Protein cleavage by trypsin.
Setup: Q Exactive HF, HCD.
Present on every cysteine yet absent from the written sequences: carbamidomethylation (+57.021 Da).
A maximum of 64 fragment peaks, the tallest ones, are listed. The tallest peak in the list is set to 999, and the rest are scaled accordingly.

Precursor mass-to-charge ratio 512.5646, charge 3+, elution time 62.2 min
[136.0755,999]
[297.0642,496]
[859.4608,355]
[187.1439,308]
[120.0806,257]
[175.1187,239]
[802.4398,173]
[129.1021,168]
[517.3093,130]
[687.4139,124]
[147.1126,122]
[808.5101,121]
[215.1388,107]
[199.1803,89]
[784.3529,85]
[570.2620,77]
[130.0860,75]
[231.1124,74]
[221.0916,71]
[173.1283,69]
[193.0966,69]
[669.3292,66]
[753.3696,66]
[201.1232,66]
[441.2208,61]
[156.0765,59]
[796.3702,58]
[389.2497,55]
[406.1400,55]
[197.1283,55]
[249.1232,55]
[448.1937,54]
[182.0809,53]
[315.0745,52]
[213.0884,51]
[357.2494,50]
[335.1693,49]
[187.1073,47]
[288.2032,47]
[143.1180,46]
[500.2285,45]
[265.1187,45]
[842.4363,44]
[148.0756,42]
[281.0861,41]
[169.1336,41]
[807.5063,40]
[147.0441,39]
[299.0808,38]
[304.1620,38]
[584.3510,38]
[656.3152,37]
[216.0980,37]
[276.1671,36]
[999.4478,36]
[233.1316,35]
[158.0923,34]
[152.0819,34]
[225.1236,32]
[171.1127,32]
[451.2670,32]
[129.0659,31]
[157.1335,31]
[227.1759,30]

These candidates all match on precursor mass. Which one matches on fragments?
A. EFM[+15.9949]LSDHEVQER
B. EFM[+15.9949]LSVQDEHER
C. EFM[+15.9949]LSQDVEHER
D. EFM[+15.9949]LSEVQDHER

Answer: C
b and y ions matched in the spectrum: 4 for A, 6 for B, 9 for C and 5 for D.

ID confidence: firm
Assignments:
imm. F	120.0806
y1-NH3	158.0923
y1	175.1187
a2	249.1232
y2	304.1620
y5^2	335.1693
b3-H2O	406.1400
y3	441.2208
y7-NH3^2	448.1937
y8^2	500.2285
y4	570.2620
y5	669.3292
y6	784.3529
y8	999.4478